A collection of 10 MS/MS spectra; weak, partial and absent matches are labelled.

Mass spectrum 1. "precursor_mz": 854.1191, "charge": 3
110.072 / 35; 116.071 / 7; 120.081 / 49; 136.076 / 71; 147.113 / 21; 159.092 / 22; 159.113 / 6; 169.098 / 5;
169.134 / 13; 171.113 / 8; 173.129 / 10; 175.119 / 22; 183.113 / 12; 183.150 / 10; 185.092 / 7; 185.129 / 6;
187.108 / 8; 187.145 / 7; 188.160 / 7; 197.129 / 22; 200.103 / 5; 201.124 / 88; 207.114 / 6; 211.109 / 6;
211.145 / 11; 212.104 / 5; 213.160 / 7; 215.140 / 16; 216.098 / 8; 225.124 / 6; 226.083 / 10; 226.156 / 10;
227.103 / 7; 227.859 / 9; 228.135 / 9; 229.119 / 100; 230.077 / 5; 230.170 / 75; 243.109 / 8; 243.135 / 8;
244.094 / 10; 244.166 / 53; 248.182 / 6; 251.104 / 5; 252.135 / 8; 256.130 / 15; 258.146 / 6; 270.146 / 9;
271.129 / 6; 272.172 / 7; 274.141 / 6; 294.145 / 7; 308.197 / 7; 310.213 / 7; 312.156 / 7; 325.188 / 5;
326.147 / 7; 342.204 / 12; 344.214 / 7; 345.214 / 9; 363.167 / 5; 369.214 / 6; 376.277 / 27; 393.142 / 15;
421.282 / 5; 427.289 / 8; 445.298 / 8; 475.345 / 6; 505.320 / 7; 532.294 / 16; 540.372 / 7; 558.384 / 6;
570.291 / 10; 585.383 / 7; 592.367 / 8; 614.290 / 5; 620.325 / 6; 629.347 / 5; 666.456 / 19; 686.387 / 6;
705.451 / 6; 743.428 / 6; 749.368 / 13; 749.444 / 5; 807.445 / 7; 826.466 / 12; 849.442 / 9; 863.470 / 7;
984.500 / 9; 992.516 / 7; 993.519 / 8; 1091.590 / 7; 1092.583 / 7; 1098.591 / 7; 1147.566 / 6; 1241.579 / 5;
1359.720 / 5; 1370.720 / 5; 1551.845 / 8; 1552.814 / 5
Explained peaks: nothing assigned
Best candidate: none found

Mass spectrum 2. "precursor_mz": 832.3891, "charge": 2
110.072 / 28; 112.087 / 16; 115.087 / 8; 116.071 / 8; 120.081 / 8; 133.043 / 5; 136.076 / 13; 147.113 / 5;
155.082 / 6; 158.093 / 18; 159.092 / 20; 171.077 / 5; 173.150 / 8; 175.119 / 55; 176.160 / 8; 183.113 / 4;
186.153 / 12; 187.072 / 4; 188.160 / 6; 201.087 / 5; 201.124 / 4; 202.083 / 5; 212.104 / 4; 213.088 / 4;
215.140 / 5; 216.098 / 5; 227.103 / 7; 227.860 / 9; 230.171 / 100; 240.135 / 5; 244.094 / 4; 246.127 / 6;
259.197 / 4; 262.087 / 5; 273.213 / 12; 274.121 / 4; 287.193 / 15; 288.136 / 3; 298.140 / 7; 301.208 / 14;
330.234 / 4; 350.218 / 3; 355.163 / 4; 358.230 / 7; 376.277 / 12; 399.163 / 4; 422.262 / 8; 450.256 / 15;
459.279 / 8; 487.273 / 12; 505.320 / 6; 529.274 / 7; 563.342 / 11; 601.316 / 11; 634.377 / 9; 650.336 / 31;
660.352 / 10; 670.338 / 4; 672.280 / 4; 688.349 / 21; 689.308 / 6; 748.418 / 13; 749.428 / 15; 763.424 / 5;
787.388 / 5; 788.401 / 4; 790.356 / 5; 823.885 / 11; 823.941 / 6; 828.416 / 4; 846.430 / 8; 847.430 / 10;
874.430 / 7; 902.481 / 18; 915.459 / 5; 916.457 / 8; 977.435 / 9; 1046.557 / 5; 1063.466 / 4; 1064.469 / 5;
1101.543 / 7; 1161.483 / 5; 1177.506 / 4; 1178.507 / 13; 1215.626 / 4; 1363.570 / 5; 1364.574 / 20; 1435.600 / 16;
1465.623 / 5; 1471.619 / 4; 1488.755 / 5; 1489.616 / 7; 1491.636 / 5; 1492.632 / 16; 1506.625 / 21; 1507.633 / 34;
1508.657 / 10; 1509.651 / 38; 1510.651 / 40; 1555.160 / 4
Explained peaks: {"imm(R-17)": 112.09, "imm(C(cam))": 133.04, "y1-17": 158.09, "imm(W)": 159.09, "y1": 175.12, "whole tag": 230.17, "a1": 273.21, "b1": 301.21, "a2": 330.23, "int LD[Dehydrated]GS": 355.16, "b2": 358.23, "y4-17": 399.16, "a3": 459.28, "b3": 487.27, "y5": 529.27, "b4": 601.32, "a5": 660.35, "b5-18": 670.34, "y6-17": 672.28, "b5": 688.35, "y6": 689.31, "y7": 790.36, "precursor-17^2+": 823.89, "a6": 846.43, "b6": 874.43, "y9": 1063.47, "y9 isotope": 1064.47, "y10": 1177.51, "y12": 1363.57}
Best candidate: [TMT6plex]-AGENSWTC[Carbamidomethyl]LD[Dehydrated]GSR
ID confidence: 0.75
Lower-ranked matches: [TMT6plex]-AGENSWTC[Carbamidomethyl]LDGS[Dehydrated]R (0.10)
Positional isomers that this scan does not fully resolve.

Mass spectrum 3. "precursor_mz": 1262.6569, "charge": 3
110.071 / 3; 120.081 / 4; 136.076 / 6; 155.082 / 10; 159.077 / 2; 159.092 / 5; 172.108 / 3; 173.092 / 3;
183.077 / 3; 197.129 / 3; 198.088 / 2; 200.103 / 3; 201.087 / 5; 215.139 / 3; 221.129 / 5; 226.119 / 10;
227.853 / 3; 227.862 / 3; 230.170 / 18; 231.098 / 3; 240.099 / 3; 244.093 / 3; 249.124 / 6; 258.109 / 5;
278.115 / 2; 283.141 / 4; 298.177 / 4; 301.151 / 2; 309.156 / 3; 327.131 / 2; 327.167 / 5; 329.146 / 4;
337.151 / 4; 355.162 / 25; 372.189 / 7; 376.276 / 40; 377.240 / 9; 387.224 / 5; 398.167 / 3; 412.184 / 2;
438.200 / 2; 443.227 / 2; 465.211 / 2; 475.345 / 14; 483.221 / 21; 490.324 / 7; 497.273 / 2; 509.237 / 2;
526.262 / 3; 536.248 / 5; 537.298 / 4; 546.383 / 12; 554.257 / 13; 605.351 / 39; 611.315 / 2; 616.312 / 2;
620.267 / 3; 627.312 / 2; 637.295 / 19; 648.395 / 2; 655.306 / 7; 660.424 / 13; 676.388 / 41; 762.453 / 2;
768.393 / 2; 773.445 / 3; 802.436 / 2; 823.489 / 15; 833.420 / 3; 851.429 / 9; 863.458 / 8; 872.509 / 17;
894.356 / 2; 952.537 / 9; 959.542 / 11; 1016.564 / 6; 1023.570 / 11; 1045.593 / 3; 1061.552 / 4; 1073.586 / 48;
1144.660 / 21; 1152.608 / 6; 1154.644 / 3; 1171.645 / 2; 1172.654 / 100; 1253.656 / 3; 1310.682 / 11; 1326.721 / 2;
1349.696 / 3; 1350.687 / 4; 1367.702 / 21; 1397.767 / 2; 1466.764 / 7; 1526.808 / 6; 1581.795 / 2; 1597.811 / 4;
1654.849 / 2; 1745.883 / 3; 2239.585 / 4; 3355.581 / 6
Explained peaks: {"imm(F)": 120.08, "imm(Y)": 136.08, "int PG": 155.08, "int GT": 159.08, "int QA-28": 172.11, "int AT": 173.09, "int AE-18": 183.08, "int PV": 197.13, "int QA": 200.10, "int AE": 201.09, "int TL": 215.14, "int TF-28": 221.13, "int PGA": 226.12, "whole tag": 230.17, "int TE": 231.10, "int EQ-18": 240.10, "int TF": 249.12, "int EQ": 258.11, "int YN": 278.12, "int QAT-18": 283.14, "int QAT": 301.15, "int AEQ": 329.15, "int PGAE": 355.16, "y1": 376.28, "b1": 377.24, "int ATLT": 387.22, "y2": 475.35, "int PGAEQ": 483.22, "b2": 490.32, "int PVSGGV": 497.27, "y3": 546.38, "int PGAEQA": 554.26, "b3": 605.35, "a4": 648.40, "y4": 660.42, "b4": 676.39, "b5": 773.45, "y5": 823.49, "b6": 872.51, "y6": 952.54, "b7": 959.54, "b8": 1016.56, "y7": 1023.57, "a9": 1045.59, "b9": 1073.59, "a10": 1144.66, "y8": 1152.61, "b10-18": 1154.64, "b10": 1172.65, "y9": 1253.66, "y10": 1310.68, "b12": 1326.72, "y11-18": 1349.70, "y11-17": 1350.69, "y11": 1367.70, "b13": 1397.77, "y12": 1466.76, "b14": 1526.81, "y30-18^2+": 1581.80, "y13": 1597.81}
Best candidate: [TMT6plex]-FIDAPVSGGVPGAEQATLTFMVGGTEAEYNAVK[TMT6plex] with an M+1 precursor
ID confidence: 0.99
Modified residues: a TMT 6/10/11-plex tag on the N-terminus and a TMT 6/10/11-plex tag on K33

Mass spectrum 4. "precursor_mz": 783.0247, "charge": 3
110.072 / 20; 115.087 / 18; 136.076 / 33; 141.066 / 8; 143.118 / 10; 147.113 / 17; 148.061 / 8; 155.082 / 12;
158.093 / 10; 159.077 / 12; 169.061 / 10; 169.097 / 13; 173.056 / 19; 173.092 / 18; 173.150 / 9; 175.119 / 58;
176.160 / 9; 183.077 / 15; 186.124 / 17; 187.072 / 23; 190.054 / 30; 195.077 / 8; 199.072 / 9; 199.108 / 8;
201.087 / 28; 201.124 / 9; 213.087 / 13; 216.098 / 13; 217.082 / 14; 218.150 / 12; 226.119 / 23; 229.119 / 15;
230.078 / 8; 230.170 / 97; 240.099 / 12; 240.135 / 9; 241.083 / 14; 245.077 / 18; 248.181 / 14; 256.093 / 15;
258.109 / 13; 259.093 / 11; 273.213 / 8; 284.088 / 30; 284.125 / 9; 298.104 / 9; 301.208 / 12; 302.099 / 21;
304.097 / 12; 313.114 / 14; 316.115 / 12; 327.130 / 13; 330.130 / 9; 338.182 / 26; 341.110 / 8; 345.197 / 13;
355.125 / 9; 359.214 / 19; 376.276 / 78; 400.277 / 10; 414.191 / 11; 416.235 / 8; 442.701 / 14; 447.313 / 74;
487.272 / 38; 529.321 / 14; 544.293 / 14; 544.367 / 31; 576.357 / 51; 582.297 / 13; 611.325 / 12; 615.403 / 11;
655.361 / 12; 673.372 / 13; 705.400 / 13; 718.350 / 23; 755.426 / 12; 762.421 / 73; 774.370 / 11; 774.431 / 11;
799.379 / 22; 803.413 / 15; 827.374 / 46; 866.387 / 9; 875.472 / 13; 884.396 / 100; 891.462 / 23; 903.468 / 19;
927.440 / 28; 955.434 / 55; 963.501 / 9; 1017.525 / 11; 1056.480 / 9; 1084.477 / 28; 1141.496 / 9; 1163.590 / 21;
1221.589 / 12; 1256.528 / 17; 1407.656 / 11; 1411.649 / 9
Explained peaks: {"whole tag": 230.17, "int EGA-18": 240.10, "int EGA": 258.11, "int D[Dehydrated]GE": 284.09, "int DEA-18": 298.10, "int EGD": 302.10, "int DEA": 316.12, "int EAE": 330.13, "int GD[Dehydrated]GE": 341.11, "b1": 359.21, "y1": 376.28, "b2": 416.24, "y2": 447.31, "b3": 487.27, "b4": 544.29, "y3": 576.36, "y4": 705.40, "y5": 762.42, "a7": 799.38, "b7": 827.37, "b8-18": 866.39, "b8": 884.40, "y6": 891.46, "a9": 927.44, "b9": 955.43, "a10": 1056.48, "b10": 1084.48, "b11": 1141.50, "b12": 1256.53}
Best candidate: [TMT6plex]-EGAGD[Dehydrated]GEGAEGDEAEGEEAK[TMT6plex]
ID confidence: 0.80
Lower-ranked matches: [TMT6plex]-EGAGDGE[Dehydrated]GAEGDEAEGEEAK[TMT6plex] (0.10)
Positional isomers that this scan does not fully resolve.

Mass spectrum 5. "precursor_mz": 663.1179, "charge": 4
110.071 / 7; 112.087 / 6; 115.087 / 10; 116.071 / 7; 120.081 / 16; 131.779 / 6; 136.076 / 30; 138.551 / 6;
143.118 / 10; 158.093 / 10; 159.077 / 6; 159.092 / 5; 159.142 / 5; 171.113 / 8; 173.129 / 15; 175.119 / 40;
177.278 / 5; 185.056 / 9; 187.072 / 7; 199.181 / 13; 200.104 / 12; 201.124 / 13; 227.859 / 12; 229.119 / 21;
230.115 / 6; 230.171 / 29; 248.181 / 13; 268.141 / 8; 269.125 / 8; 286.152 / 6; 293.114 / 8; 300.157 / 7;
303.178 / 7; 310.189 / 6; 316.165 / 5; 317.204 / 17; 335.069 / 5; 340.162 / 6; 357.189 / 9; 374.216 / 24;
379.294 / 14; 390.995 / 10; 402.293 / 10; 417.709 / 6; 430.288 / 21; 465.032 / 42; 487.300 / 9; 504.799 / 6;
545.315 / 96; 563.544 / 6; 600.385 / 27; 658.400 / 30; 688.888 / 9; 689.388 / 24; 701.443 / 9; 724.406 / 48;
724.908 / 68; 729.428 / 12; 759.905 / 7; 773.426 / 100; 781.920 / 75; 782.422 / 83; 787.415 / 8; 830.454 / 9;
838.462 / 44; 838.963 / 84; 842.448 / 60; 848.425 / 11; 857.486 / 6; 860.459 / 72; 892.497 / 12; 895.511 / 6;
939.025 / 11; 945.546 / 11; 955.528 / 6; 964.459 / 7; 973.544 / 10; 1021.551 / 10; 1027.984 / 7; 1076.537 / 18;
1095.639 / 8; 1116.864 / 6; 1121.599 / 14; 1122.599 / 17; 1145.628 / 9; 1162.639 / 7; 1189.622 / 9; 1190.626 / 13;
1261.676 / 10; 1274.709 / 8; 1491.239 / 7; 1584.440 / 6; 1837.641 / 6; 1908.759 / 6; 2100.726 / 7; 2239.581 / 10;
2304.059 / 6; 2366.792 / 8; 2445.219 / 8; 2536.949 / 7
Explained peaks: {"imm(R-17)": 112.09, "imm(Y)": 136.08, "int AV-28": 143.12, "y1-17": 158.09, "int DA-28": 159.08, "int AV": 171.11, "int SI-28": 173.13, "y1": 175.12, "int DA": 187.07, "int AQ": 200.10, "int SI": 201.12, "int LD": 229.12, "int TQ": 230.12, "whole tag": 230.17, "y2-17": 286.15, "int YE": 293.11, "int IDA": 300.16, "y2": 303.18, "b1": 317.20, "y3-17": 357.19, "y3": 374.22, "a2": 402.29, "b2": 430.29, "y4": 487.30, "b3": 545.32, "y5": 600.39, "b4": 658.40, "y11^2+": 688.89, "y11^2+ isotope": 689.39, "y12^2+": 724.41, "y12^2+ isotope": 724.91, "y6": 729.43, "b5": 773.43, "y13^2+": 781.92, "y13^2+ isotope": 782.42, "y14^2+": 838.46, "y14^2+ isotope": 838.96, "b6-18": 842.45, "b6": 860.46, "y7": 892.50, "a7": 945.55, "b7-18": 955.53, "b7": 973.54, "y9": 1121.60, "y9 isotope": 1122.60}
Best candidate: [TMT6plex]-SLDLDSIIDAVRTQYELIAQR with an M+1 precursor
ID confidence: 0.99
Modified residues: a TMT 6/10/11-plex tag on the N-terminus

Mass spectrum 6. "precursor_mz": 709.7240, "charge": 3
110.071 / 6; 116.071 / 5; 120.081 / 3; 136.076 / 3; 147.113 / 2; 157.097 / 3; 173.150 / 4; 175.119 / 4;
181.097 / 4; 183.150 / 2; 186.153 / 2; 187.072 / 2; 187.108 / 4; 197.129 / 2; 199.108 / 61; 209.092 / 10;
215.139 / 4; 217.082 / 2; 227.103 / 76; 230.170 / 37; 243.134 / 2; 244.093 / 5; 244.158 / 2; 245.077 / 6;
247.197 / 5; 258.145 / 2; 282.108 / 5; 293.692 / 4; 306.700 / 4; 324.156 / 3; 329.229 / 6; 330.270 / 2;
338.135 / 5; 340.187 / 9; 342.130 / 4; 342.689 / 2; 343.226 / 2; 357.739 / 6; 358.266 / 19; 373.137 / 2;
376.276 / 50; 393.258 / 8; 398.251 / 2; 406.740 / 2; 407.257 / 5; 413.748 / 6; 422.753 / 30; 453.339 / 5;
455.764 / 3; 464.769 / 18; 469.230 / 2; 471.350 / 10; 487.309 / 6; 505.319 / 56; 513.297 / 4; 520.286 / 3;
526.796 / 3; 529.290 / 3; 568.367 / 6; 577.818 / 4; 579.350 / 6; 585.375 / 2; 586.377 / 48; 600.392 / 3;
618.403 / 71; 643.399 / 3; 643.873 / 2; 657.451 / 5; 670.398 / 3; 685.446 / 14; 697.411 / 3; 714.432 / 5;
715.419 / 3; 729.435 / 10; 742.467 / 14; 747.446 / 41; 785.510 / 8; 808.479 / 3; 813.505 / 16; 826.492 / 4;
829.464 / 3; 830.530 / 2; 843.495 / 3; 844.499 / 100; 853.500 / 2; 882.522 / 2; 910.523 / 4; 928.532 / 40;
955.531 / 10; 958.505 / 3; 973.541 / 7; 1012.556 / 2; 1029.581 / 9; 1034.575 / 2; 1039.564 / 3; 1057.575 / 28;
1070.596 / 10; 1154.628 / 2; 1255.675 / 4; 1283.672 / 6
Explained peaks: {"int VG": 157.10, "int AD": 187.07, "int EP-28": 199.11, "int EP-18": 209.09, "int EL-28": 215.14, "int DE-28": 217.08, "int EP": 227.10, "whole tag": 230.17, "int EL": 243.13, "int GAD": 244.09, "y2-18^2+": 244.16, "int DE": 245.08, "b3^2+": 293.69, "int PEP": 324.16, "a1": 330.27, "int PEL": 340.19, "int DEP": 342.13, "b4^2+": 343.23, "y1-18": 358.27, "int GADE": 373.14, "y1": 376.28, "b6-18^2+": 398.25, "b6^2+": 407.26, "y5-18^2+": 413.75, "y5^2+": 422.75, "b2-18": 453.34, "b7-18^2+": 455.76, "b7^2+": 464.77, "int EPEL": 469.23, "b2": 471.35, "y2-18": 487.31, "y2": 505.32, "b8-18^2+": 520.29, "y7-18^2+": 526.80, "b8^2+": 529.29, "b3-18": 568.37, "b9^2+": 577.82, "b3": 586.38, "y3-18": 600.39, "y3": 618.40, "a4": 657.45, "b4": 685.45, "y4-18": 729.44, "b5": 742.47, "y4": 747.45, "a6": 785.51, "b6": 813.51, "y5-18": 826.49, "y5": 844.50, "b7-18": 910.52, "b7": 928.53, "y6-18": 955.53, "y6": 973.54, "a8": 1029.58, "b8-18": 1039.56, "b8": 1057.58, "y7": 1070.60, "b9": 1154.63, "a10": 1255.68, "b10": 1283.67}
Best candidate: K[TMT6plex]LDVGADEPEPELEK[TMT6plex]
ID confidence: 0.95
Modified residues: a TMT 6/10/11-plex tag on K1 and a TMT 6/10/11-plex tag on K15

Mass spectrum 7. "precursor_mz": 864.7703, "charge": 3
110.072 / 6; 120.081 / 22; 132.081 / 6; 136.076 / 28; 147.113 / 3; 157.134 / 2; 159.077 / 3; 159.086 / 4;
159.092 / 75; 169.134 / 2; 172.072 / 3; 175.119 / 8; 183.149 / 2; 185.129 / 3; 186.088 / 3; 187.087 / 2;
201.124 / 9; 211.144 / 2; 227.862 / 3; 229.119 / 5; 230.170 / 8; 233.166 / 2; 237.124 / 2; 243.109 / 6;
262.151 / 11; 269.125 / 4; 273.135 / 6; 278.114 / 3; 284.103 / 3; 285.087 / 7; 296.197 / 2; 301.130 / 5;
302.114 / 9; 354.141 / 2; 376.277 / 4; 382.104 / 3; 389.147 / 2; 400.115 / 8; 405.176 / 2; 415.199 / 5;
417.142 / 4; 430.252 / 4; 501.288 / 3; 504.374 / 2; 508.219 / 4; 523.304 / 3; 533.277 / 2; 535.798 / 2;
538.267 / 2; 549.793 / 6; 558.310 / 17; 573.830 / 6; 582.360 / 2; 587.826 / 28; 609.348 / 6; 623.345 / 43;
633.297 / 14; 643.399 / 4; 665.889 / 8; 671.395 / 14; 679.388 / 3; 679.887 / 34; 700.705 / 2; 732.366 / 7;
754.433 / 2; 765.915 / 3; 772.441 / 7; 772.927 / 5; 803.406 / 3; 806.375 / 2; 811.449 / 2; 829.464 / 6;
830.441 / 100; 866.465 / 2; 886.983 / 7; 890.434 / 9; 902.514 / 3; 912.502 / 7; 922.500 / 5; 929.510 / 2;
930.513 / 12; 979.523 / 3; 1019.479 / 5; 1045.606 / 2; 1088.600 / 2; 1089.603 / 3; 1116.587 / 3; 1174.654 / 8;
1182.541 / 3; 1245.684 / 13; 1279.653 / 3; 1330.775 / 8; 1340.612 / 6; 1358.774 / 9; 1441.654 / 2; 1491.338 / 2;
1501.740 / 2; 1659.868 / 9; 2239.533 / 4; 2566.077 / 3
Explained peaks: {"imm(Y)": 136.08, "int AI-28": 157.13, "imm(W)": 159.09, "int AI": 185.13, "int AN": 186.09, "y2-18": 201.12, "int VE": 229.12, "whole tag": 230.17, "int NW-28": 273.14, "int NW": 301.13, "int WD": 302.11, "int IWD": 415.20, "int WDD": 417.14, "b7^2+": 523.30, "b3-17": 582.36, "b8^2+": 587.83, "b9^2+": 623.35, "b10^2+": 679.89, "b11^2+": 772.93, "b12^2+": 830.44, "b13^2+": 886.98, "b14^2+": 922.50, "b6-17": 929.51, "b15^2+": 979.52, "b7": 1045.61, "b8": 1174.65, "b9": 1245.68, "a10": 1330.78, "b10": 1358.77, "b12": 1659.87}
Best candidate: [TMT6plex]-NVRPSYVEAIWDIANWDDIS
ID confidence: 0.90
Modified residues: a TMT 6/10/11-plex tag on the N-terminus

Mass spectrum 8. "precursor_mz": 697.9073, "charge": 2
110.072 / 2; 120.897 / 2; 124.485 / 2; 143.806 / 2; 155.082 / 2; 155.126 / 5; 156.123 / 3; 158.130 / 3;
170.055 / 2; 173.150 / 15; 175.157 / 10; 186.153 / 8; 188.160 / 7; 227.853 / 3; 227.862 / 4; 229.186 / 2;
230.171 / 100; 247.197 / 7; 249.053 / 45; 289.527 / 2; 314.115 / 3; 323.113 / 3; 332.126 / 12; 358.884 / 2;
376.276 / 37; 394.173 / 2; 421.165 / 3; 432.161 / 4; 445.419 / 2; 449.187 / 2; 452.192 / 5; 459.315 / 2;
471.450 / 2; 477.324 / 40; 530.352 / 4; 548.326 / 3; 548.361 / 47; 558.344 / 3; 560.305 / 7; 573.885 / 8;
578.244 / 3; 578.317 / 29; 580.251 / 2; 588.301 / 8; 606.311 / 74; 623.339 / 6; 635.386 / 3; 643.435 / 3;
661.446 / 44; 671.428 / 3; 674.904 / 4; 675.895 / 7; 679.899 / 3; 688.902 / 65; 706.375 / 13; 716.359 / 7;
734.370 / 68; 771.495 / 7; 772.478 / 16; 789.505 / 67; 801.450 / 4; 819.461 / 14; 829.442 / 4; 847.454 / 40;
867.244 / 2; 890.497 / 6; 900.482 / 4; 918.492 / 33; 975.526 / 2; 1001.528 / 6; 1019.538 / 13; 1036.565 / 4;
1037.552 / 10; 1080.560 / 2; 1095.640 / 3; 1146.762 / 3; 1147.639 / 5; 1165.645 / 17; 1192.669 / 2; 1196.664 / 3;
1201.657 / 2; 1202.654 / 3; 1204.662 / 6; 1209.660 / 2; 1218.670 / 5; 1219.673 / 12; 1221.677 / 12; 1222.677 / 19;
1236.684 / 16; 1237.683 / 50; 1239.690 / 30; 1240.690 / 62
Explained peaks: nothing assigned
Best candidate: no reliable match

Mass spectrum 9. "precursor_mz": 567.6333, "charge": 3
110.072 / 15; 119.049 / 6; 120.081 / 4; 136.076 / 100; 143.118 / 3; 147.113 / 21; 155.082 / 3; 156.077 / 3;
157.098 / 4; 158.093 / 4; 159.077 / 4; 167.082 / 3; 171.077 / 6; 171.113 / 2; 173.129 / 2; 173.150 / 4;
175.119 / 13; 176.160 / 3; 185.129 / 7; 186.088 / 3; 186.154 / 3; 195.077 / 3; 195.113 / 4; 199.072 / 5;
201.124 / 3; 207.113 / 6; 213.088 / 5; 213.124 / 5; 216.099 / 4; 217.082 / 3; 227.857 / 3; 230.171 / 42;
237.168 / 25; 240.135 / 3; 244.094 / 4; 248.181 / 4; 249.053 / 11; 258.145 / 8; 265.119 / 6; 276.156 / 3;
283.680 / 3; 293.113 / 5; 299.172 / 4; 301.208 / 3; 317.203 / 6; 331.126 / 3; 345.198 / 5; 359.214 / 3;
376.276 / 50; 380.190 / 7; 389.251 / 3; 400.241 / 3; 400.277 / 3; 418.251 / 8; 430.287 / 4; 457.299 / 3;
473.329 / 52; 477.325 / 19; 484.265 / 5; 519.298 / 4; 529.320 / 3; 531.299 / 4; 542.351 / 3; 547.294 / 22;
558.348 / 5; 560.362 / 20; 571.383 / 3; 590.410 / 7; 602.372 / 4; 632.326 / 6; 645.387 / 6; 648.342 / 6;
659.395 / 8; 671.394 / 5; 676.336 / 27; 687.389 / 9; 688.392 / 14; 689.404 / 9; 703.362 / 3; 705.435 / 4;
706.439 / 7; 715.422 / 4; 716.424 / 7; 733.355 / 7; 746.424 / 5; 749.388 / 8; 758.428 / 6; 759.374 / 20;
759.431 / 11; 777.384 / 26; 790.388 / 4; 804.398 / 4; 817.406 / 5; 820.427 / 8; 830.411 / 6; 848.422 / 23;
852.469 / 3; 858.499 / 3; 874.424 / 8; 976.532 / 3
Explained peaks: {"imm(Y)": 136.08, "int ES-18": 199.07, "int ES": 217.08, "whole tag": 230.17, "y2^2+": 237.17, "int YE-28": 265.12, "int YE": 293.11, "b1": 317.20, "y1": 376.28, "b2-18": 400.24, "b2": 418.25, "y2": 473.33, "a3": 519.30, "y3-18": 542.35, "b3": 547.29, "y3": 560.36, "a4": 648.34, "y4-18": 671.39, "b4": 676.34, "y4": 689.40, "a5": 749.39, "b5-18": 759.37, "b5": 777.38, "a6": 820.43, "b6-18": 830.41, "b6": 848.42, "y5": 852.47}
Best candidate: [TMT6plex]-STEETAYESPK[TMT6plex] with an M+1 precursor
ID confidence: 0.99
Modified residues: a TMT 6/10/11-plex tag on the N-terminus and a TMT 6/10/11-plex tag on K11

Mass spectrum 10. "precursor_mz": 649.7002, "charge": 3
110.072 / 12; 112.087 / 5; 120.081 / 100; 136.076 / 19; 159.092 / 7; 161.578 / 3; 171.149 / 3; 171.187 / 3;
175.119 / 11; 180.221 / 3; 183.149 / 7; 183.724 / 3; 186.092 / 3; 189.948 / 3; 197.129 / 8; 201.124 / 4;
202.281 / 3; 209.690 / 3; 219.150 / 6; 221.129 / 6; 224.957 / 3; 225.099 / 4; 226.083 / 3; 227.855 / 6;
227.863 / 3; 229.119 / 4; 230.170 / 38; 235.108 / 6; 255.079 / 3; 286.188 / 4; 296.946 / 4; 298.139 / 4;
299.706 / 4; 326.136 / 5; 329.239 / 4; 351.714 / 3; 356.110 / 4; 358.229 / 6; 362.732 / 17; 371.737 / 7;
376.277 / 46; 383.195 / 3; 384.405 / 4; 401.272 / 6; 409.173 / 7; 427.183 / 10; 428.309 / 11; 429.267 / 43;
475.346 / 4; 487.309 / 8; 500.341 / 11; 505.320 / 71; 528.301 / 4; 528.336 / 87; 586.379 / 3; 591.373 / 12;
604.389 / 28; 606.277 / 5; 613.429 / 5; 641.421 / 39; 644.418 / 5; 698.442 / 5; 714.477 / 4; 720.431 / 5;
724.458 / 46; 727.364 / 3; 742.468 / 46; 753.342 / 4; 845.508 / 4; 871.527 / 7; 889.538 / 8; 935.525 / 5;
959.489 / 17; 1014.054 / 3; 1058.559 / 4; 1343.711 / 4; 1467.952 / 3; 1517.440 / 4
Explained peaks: {"imm(F)": 120.08, "int EV-28": 201.12, "int EV": 229.12, "whole tag": 230.17, "int VD[Dehydrated]E": 326.14, "int D[Dehydrated]EE": 356.11, "b2": 358.23, "y1": 376.28, "a3": 401.27, "b3": 429.27, "y2-18": 487.31, "a4": 500.34, "y2": 505.32, "b4": 528.34, "y3-18": 586.38, "y3": 604.39, "a5": 613.43, "b5": 641.42, "a6": 714.48, "b6-18": 724.46, "b6": 742.47, "b7-18": 871.53, "b7": 889.54, "y6": 959.49, "y7": 1058.56, "b11": 1343.71}
Best candidate: [TMT6plex]-GAAVITFVD[Dehydrated]EEVEK[TMT6plex]
ID confidence: 0.70
Lower-ranked matches: [TMT6plex]-GAAVITFVDE[Dehydrated]EVEK[TMT6plex] (0.10); [TMT6plex]-GAAVITFVDEE[Dehydrated]VEK[TMT6plex] (0.10)
Positional isomers that this scan does not fully resolve.

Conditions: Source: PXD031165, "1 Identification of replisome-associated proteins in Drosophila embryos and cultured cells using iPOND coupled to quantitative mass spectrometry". The biological source of the sample is Drosophila melanogaster. Sample conditions: extract: iPOND streptavidin pull-down of EdU-labelled nascent chromatin; multiplexed conditions: EdU pulse and thymidine chase replicates. Proteolysis: trypsin. Acquired with HCD fragmentation.